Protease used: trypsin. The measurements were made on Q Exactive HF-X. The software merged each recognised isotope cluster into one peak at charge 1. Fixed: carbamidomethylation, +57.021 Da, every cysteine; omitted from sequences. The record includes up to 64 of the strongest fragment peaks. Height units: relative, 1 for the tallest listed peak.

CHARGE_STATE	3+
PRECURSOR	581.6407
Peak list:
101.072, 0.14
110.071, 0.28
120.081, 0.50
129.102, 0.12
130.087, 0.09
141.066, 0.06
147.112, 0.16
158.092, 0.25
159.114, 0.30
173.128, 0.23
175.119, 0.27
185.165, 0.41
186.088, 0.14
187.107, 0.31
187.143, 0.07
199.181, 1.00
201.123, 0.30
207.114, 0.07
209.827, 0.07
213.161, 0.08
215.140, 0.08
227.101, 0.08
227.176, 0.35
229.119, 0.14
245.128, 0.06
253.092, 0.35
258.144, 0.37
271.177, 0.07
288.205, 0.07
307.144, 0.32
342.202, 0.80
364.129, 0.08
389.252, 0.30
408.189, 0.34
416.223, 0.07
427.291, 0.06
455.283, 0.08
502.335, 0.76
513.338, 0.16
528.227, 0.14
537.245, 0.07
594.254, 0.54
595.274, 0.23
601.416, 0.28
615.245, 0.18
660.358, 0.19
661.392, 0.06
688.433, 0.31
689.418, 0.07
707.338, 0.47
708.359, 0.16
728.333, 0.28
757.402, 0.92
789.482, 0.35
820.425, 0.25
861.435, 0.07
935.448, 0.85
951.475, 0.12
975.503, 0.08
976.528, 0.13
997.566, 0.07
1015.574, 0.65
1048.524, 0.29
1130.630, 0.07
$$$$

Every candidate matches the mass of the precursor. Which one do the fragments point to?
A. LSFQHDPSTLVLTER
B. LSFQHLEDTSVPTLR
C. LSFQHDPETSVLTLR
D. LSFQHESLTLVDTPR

C, namely LSFQHDPETSVLTLR. Matched b and y ions: 4 for A, 4 for B, 9 for C and 2 for D.

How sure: confident, 99%
Interpreted peaks: [(101.072, "imm Q"), (110.071, "imm H"), (120.081, "imm F"), (158.092, "y1-NH3"), (173.128, "a2"), (175.119, "y1"), (201.123, "b2"), (271.177, "y2-NH3"), (288.205, "y2"), (389.252, "y3"), (427.291, "VLTL internal"), (502.335, "y4"), (688.433, "y6"), (728.333, "b6"), (789.482, "y7"), (997.566, "y9-H2O"), (1015.574, "y9")]